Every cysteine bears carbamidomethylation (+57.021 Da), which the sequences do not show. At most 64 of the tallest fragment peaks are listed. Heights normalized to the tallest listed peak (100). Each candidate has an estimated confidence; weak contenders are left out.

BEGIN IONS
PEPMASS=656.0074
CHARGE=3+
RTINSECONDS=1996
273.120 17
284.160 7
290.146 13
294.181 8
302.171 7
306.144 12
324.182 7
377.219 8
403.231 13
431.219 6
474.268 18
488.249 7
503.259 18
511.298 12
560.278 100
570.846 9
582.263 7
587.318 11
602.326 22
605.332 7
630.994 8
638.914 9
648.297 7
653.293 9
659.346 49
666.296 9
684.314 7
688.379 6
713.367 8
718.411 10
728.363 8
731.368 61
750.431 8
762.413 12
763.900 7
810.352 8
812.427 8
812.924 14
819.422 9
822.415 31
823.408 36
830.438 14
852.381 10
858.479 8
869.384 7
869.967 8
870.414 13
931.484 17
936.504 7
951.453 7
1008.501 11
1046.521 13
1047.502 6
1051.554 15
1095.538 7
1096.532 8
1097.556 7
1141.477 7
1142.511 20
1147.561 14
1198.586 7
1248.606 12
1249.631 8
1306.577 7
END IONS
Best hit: TVTFGVLTTDTVEQAIDR (prob. 0.99)
Mods: none
Calculated monoisotopic mass: 1965.0055 Da
Backbone bonds with an ion: 12 of 17
Source protein: 6,7-dimethyl-8-ribityllumazine synthase (ribH, Q1D349)
Location: 116-133
Species: Myxococcus xanthus
Neutral mass: 1965.000 Da
Order not shown by the fragments: T1-T3, F4-V6, D17-R18
Explained peaks: y2 +DR = 290.146, y3 +I = 403.231, y4 +A = 474.268, y5 +Q = 602.326, y6 +E = 731.368, y7 +V = 830.438, y8 +T = 931.484, y9 +D = 1046.521, y10 +T = 1147.561, y11 +T = 1248.606, b3 +TVT = 302.171, b6 +FGV = 605.332, b7 +L = 718.411, y2-NH3 = 273.120, y7-H2O = 812.427, b3-H2O = 284.160, b5-H2O = 488.249, b6-H2O = 587.318, internal TFG = 306.144
Probably co-isolated: NAHSATTWSGQYVGGAEAR [z=3] - y5 = 503.259, y6 = 560.278, b6 = 582.263, y7 = 659.346, y8 = 822.415

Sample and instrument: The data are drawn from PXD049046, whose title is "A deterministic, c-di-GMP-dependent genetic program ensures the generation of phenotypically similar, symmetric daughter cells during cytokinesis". Source species: Myxococcus xanthus. Recorded for this sample: material: cells; treatment: biotin 100 µM and cephalexin 35 µg/ml; time: 4 h; medium: 1% CTT liquid medium; extract: streptavidin enrichment of biotinylated proteins, on-bead tryptic digest. The proteins had been digested by trypsin. Acquired on Orbitrap Exploris 480 with HCD.